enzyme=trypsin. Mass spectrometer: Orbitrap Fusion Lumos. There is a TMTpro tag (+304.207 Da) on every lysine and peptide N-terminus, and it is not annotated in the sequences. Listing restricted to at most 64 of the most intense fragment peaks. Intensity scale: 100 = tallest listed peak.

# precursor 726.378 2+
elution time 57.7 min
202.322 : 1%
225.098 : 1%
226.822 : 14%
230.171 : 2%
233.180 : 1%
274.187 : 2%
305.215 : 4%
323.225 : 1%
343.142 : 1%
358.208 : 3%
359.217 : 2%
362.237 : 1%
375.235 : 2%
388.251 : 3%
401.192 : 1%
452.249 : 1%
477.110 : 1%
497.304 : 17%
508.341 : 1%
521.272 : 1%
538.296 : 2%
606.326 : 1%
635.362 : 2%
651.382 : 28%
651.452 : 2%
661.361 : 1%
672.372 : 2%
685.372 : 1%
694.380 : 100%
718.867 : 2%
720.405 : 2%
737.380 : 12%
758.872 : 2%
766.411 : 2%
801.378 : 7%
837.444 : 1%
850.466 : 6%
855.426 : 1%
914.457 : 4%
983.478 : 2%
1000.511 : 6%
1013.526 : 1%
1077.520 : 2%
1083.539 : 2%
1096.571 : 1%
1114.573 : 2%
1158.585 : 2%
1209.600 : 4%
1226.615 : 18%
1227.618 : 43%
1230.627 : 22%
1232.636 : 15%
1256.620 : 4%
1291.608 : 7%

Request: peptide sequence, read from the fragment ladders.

The 2+ precursor at m/z 726.378 corresponds to a neutral mass of 1450.741 Da.

y ladder, starting at 19.018 for water plus a proton, read from the C-terminus:
y2 274.187: +255.169 = a gap that could be R + V
y3 375.235: +101.048 = T
y4 538.296: +163.061 = Y
y5 651.382: +113.086 = L/I
y6 766.411: +115.029 = D
y7 837.444: +71.033 = A
y8 1000.511: +163.067 = Y
Intact peptide (MH+) less the final y ion: 451.24 = M(+15.99) with the terminal +304.21

b series (read from the N-terminus; start 1.007, a proton):
b1 452.249: +451.242 = M(+15.99) with the terminal +304.21
b? 801.378: +349.129 = a gap that could be W + Y
b? 914.457: +113.079 = L/I
b? 1077.520: +163.063 = Y
Interval from the last b ion to the full peptide (MH+ less H2O): 356.22 = an unresolved gap

What the steps support is M[+15.9949]YADLYT<255.169>; they leave the rest open. I and L are not distinguished.

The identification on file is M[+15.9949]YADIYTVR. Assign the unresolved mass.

The gap of 255.169 is VR, calculated 255.170.
The whole peptide comes to 1450.745 Da, against 1450.741 measured.

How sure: 0.99
Ion assignments: 274.187 is y2 | 375.235 is y3 | 538.296 is y4 | 651.382 is y5 | 766.411 is y6 | 837.444 is y7 | 1000.511 is y8 | 452.249 is b1 | 801.378 is b4 | 914.457 is b5 | 1077.520 is b6 | 358.208 is y3-NH3 | 521.272 is y4-NH3 | 983.478 is y8-NH3 | 737.380 is b4-CH4SO | 850.466 is b5-CH4SO | 1013.526 is b6-CH4SO | 1114.573 is b7-CH4SO | 694.380 is parent-CH4SO++ | 305.215 is tag ion